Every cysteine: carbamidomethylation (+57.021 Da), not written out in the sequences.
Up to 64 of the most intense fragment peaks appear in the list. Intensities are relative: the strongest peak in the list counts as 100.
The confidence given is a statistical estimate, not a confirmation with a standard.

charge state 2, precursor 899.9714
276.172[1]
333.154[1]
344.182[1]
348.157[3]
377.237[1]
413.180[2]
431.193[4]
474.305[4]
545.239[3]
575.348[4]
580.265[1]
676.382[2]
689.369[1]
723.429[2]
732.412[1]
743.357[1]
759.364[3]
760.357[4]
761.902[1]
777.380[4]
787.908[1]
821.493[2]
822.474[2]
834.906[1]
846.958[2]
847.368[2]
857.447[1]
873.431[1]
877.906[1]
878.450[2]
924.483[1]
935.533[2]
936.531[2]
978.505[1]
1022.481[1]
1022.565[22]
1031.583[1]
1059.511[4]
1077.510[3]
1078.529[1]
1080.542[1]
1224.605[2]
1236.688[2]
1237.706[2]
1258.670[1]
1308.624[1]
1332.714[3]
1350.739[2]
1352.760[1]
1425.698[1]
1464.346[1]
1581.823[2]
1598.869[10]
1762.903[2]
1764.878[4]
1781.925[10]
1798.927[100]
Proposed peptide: EAFTNK[hydroxyisobutyryl]SNVFTVVTR (fairly confident, 90%)
Modifications: hydroxyisobutyrylation on K6
Monoisotopic mass: 1797.9261 Da
Intensity explained: 35%
Measured neutral mass: 1797.928 Da
Residues the ladder does not order: E1-A2, T14-R15
Fragment annotation: y(9) at 1022.565 | y(13) at 1598.869 | b(6)-NH3 at 760.357 | b(6) at 777.380 | b(9)-H2O at 1059.511 | y(4) at 474.305 | b(4)-H2O at 431.193 | y(5) at 575.348 | y(11)-H2O at 1332.714 | b(3) at 348.157 | b(5)-H2O at 545.239 | b(6)-H2O at 759.364 | b(9) at 1077.510 | y(11) at 1350.739 | y(10) at 1236.688 | y(7) at 821.493 | y(8) at 935.533 | y(13)-NH3 at 1581.823 | b(10) at 1224.605 | y(2) at 276.172 | b(11)-NH3 at 1308.624

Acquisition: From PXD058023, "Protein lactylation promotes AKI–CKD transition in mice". Organism of origin: Mus musculus. The sample: material: kidney. Proteolytic enzyme: trypsin. Tandem mass spectra were obtained on timsTOF Pro. Note that fragments of known charge are reported as if singly charged.